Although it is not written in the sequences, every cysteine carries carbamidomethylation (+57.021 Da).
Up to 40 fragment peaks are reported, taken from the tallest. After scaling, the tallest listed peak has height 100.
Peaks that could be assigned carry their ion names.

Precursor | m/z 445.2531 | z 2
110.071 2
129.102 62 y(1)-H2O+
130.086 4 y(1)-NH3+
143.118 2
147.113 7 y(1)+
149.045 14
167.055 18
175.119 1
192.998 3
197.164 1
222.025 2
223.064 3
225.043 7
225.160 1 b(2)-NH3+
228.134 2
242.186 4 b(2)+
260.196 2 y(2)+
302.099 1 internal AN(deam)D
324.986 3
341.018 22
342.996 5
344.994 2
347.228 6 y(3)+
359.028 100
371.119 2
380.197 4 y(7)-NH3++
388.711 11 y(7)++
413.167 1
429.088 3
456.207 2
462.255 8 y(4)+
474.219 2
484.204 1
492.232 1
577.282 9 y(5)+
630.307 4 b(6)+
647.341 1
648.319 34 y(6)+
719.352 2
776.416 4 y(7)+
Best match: LKAN(deam)DSLK (confidence 99%)
Mods: deamidation on N4
Monoisotopic mass: 888.4916 Da
Precursor error: -0.0 ppm
Share of listed intensity explained: 45%
Backbone bonds with an ion: 7 of 7
Precursor neutral mass: 888.492 Da
Residues whose order the peaks leave open: none

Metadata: The study covers Mus musculus and Rattus norvegicus. Digest: trypsin.